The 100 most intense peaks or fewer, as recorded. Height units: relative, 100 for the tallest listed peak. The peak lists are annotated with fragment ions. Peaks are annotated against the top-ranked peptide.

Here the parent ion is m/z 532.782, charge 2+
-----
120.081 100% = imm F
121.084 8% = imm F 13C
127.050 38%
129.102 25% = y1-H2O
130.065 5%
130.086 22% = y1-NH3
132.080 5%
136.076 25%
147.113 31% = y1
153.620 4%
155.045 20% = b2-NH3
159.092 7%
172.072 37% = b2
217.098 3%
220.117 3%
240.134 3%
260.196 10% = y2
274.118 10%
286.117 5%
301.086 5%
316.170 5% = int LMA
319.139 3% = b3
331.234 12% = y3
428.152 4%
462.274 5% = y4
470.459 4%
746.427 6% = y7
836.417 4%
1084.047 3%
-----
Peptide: GNFGNLMALK, 0.99
Modifications: none
Molecular formula: C47H77N13O13S
Matched intensity: 69%
Bonds covered: 6 of 9
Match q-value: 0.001

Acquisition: Organisms in this study: Aeromonas bestiarum and Aeromonas rivuli. Sample conditions: strain: DSM 13956; material: culture supernatant (secretome); medium: M9 minimal medium with amorphous chitin 0.5 g/L. Protease for the digest: trypsin. Spectra were acquired by HCD fragmentation; the instrument was Q Exactive HF.